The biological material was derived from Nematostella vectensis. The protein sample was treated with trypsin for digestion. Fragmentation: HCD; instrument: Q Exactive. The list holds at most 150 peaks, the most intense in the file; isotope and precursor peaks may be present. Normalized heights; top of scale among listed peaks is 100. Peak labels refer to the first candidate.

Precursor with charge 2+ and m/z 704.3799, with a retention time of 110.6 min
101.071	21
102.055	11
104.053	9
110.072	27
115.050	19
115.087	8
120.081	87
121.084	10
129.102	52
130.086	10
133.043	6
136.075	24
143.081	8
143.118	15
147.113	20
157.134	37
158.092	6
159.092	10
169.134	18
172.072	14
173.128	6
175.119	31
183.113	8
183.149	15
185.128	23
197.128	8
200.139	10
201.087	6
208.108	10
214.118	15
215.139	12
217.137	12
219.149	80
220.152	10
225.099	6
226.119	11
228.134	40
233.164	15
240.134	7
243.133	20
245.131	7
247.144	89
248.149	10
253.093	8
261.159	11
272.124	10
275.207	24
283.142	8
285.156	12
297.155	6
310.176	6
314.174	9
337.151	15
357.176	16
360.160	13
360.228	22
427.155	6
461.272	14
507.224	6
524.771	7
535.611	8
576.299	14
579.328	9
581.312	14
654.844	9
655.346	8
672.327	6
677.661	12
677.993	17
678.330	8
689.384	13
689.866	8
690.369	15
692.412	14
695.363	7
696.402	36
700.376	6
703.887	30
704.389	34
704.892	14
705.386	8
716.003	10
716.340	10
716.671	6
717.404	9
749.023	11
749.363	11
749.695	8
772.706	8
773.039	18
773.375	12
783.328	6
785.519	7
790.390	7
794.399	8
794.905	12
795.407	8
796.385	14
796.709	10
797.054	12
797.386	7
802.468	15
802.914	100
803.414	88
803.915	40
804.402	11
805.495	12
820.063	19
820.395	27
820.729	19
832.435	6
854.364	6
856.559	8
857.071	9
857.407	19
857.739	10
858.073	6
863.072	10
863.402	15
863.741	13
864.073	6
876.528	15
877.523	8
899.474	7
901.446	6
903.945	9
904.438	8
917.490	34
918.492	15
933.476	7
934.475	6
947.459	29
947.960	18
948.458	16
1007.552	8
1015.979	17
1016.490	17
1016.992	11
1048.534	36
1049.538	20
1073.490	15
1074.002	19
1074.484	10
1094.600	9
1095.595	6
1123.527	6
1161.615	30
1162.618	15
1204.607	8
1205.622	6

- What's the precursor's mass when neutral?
  Taking the proton mass 1.00728 off the m/z and then multiplying by 2 gives 1406.745 Da.

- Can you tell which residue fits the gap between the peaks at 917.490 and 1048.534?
  Difference 131.044, in line with methionine (M) (residue mass 131.040).

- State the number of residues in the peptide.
  Peptide length = 12 residues.

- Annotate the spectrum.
  147.113 is y1 +K; 275.207 is y2 +K; 461.272 is y4 +AD; 576.299 is y5 +D; 689.384 is y6 +L; 802.468 is y7 +L; 917.490 is y8 +D; 1048.534 is y9 +M; 524.771 is y9^2; 1161.615 is y10 +L; 581.312 is y10^2; 654.844 is y11^2 +F; 247.144 is b2 +VF; 360.228 is b3 +L; 129.102 is y1-H2O; 130.086 is y1-NH3; 899.474 is y8-H2O; 219.149 is a2; 360.160 is int(LMD); 507.224 is int(FLMD); 104.053 is imm(M); 120.081 is imm(F); 121.084 is imm(F)+i; 220.152 is a2+i; 248.149 is b2+i; 655.346 is y11^2+i; 918.492 is y8+i; 1049.538 is y9+i; 1162.618 is y10+i

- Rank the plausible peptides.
  VFLMDLLDADKK
How sure: confident
Lower-ranked matches: -

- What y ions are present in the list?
  y1, y2, y4, y5, y6, y7, y8, y9, y10 and y11.

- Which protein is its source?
  EF-hand domain-containing protein (NEMVEDRAFT_v1g236565, A7RRJ5), residues 135 to 146.

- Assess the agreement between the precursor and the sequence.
  Referenced to the computed m/z of 704.3812, the error is -1.9 ppm.